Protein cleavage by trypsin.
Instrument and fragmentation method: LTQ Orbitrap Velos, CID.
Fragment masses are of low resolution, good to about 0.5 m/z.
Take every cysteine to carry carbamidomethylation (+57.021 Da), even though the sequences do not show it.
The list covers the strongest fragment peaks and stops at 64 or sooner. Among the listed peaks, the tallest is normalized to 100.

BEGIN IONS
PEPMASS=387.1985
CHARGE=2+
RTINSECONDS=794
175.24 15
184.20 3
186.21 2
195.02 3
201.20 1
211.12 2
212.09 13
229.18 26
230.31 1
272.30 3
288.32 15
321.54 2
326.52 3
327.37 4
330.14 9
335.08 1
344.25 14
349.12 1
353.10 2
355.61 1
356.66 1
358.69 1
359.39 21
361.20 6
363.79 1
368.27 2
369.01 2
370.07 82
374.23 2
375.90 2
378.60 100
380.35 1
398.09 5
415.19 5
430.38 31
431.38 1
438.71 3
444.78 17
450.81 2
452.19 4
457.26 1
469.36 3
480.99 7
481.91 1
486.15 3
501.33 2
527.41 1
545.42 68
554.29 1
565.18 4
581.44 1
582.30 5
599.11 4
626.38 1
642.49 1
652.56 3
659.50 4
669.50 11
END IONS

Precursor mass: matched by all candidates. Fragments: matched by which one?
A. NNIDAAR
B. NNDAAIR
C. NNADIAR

Answer B: NNDAAIR. Matches (b and y ions) = 7 for A, 12 for B and 8 for C.

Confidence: very high
Ions assigned: y1 (175.24) | b2-H2O (211.12) | b2-NH3 (212.09) | b2 (229.18) | y2 (288.32) | y6++ (330.14) | b3 (344.25) | y3 (359.39) | prec-H2O++ (378.60) | b4 (415.19) | y4 (430.38) | y4 iso1 (431.38) | b5-NH3 (469.36) | y5 (545.42) | b6-NH3 (582.30) | y6 (659.50)